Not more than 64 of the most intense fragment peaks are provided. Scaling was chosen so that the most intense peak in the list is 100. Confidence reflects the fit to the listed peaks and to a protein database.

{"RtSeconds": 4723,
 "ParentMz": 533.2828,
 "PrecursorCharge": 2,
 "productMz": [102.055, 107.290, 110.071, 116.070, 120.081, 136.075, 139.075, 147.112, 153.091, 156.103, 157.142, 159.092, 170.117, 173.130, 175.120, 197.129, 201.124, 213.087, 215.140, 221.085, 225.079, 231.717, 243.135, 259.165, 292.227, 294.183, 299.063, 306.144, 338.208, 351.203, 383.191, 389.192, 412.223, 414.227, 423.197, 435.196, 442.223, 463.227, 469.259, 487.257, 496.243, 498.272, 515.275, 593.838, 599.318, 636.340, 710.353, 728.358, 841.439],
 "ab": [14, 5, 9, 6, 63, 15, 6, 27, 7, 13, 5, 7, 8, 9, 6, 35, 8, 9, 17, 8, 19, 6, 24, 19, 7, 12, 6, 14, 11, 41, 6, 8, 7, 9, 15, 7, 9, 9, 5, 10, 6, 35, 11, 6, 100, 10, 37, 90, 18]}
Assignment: [Gln->pyro-Glu]-QLLETFGFK, 0.99
Modified residues: cyclisation to pyroglutamate on the N-terminus; Molecular formula: C52H76N10O14; Calculated monoisotopic mass: 1064.5542 Da; Intensity explained: 66%; Measured neutral mass: 1064.551 Da; Residues the ladder does not order: Q1-L2
Assignments: {"102.055": "immonium E", "120.081": "immonium F", "147.112": "y1", "197.129": "a2", "215.140": "internal LE-CO", "243.135": "internal LE", "294.183": "y2", "306.144": "internal TFG", "338.208": "b3", "351.203": "y3", "412.223": "y7-H2O++", "469.259": "y8-NH3++", "498.272": "y4", "599.318": "y5", "710.353": "y6-H2O", "728.358": "y6", "841.439": "y7"}

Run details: Protease for the digest: trypsin.